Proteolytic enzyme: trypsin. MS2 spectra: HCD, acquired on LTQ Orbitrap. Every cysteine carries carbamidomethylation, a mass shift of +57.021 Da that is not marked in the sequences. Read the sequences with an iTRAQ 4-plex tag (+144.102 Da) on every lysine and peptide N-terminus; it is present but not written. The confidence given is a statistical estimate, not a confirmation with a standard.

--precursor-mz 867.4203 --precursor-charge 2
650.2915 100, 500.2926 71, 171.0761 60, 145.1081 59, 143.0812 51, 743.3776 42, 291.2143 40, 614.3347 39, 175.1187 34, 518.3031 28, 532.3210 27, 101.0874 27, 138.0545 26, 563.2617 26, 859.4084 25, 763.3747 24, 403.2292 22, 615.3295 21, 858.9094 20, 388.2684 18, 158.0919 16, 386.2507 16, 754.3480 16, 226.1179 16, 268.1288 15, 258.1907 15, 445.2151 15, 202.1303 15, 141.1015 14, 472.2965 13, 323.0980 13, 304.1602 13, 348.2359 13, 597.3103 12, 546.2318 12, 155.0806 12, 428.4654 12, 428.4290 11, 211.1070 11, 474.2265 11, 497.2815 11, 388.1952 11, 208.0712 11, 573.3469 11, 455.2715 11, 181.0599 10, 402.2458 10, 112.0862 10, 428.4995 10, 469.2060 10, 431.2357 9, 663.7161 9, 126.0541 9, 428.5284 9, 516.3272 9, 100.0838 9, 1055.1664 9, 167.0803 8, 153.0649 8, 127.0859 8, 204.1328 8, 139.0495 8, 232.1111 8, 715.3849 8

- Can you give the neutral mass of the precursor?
  Multiplying (m/z − 1.00728) by 2 gives a neutral mass of 1732.826 Da.

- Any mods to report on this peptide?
  No, there is none to report.

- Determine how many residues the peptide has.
  13 residues in total.

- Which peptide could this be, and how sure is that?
  LQNNENNISCVER (99%)

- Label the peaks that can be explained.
  175.1187 y1 | 304.1602 y2 | 403.2292 y3 | 563.2617 y4 | 650.2915 y5 | 763.3747 y6 | 258.1907 b1 | 386.2507 b2 | 500.2926 b3 | 614.3347 b4 | 743.3776 b5 | 158.0919 y1-NH3 | 546.2318 y4-NH3 | 859.4084 y7-H2O | 597.3103 b4-NH3 | 472.2965 a3 | 715.3849 a5 | 858.9094 p-NH3++ | 112.0862 imm R-NH3 | 145.1081 whole tag

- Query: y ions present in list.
  y1, y2, y3, y4, y5 and y6.